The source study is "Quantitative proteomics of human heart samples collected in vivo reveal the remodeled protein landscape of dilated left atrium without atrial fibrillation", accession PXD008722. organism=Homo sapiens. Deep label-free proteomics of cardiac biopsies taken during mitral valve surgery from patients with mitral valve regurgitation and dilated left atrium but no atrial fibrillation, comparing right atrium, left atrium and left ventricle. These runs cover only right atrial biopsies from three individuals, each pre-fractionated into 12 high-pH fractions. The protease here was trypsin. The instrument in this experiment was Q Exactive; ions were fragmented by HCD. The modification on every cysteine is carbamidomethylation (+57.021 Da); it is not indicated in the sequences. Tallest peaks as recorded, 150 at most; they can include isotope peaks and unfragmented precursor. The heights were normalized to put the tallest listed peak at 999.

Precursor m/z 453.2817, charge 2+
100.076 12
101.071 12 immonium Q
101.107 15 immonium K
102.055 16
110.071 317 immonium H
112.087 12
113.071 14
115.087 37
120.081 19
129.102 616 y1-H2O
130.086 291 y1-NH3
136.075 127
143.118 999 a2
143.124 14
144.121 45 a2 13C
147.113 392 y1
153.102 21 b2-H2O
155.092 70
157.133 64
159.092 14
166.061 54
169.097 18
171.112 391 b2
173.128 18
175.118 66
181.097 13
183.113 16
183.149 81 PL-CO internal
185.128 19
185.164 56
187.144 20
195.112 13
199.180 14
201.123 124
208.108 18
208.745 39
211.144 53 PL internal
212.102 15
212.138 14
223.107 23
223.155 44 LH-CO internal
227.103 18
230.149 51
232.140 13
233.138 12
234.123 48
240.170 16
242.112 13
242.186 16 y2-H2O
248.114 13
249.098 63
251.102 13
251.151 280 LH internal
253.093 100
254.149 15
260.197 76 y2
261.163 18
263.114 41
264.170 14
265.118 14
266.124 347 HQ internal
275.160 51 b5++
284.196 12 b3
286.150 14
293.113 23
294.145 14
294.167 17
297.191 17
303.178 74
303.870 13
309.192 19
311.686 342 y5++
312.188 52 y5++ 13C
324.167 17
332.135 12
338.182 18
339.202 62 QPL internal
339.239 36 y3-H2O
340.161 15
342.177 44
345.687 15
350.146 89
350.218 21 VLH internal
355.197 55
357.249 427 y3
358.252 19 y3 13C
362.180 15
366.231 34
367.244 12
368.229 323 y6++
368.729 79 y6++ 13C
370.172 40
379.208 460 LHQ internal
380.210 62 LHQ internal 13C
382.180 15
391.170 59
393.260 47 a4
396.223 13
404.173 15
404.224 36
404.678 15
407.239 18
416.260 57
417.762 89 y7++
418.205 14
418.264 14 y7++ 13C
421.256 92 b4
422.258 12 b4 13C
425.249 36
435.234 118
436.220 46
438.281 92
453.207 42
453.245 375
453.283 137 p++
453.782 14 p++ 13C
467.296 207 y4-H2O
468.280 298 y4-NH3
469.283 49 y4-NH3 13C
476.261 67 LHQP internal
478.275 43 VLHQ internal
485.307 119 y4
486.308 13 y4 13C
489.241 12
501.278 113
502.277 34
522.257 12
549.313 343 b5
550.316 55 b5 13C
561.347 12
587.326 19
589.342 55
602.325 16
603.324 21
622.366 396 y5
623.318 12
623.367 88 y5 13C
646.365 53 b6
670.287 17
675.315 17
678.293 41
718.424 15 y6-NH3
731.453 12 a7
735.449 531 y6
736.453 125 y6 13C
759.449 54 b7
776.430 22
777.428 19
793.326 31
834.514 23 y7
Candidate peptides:
1) AVLHQPLK (confidence 99%)
Mods: none; Molecular formula: C42H72N12O10; Explained intensity: 72%; Protein match: Protein transport protein Sec24D (SEC24D, O94855); Organism: Homo sapiens; Neutral mass: 904.549 Da